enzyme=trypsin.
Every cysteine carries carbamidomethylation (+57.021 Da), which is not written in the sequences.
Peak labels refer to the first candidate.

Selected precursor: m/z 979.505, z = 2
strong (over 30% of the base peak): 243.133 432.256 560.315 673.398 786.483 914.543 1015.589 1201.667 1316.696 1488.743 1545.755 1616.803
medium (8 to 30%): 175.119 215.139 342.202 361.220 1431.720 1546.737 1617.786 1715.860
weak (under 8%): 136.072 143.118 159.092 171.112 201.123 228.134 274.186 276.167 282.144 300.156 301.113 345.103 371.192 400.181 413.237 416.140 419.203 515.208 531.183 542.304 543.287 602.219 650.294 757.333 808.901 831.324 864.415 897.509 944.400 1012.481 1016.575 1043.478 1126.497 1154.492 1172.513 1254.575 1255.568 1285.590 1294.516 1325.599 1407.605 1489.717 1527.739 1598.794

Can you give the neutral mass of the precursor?
From (m/z − 1.00728) × 2 we get 1956.995 Da.

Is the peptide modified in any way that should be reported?
No reportable modification.

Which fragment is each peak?
1545.755 -> y14, 243.133 -> b2, 1015.589 -> y9, 1616.803 -> y15, 673.398 -> y6, 1201.667 -> y10, 914.543 -> y8, 560.315 -> y5, 1488.743 -> y13, 1316.696 -> y11, 432.256 -> y4, 786.483 -> y7, 342.202 -> b3, 361.220 -> y3, 1431.720 -> y12, 215.139 -> a2, 1715.860 -> y16, 175.119 -> y1, 274.186 -> y2, 300.156 -> int EVA, 413.237 -> b4, 301.113 -> int AGGD, 1172.513 -> b11, 345.103 -> int GGDD, 1527.739 -> y14-H2O, 171.112 -> int VA, 1285.590 -> b12, 757.333 -> b8, 159.092 -> W immonium, 897.509 -> y8-NH3, 143.118 -> int VA-CO, 1598.794 -> y15-H2O, 808.901 -> y15++, 543.287 -> y5-NH3, 542.304 -> y5-H2O, 282.144 -> int EVA-H2O, 228.134 -> int VAG

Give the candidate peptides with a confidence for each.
{"IEVAGGDDWTQILQASVR": 0.99}

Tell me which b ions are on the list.
b2, b3, b4, b8, b11 and b12.

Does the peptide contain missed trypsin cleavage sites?
No missed sites.

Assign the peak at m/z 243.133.
The signal at m/z 243.133 is annotated b2: the first 2 residues (IE), charge 1+.

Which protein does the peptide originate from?
Peptidase S59 domain-containing protein (SMACR_03414, A0A8S8ZGR2), residues 1193 to 1210.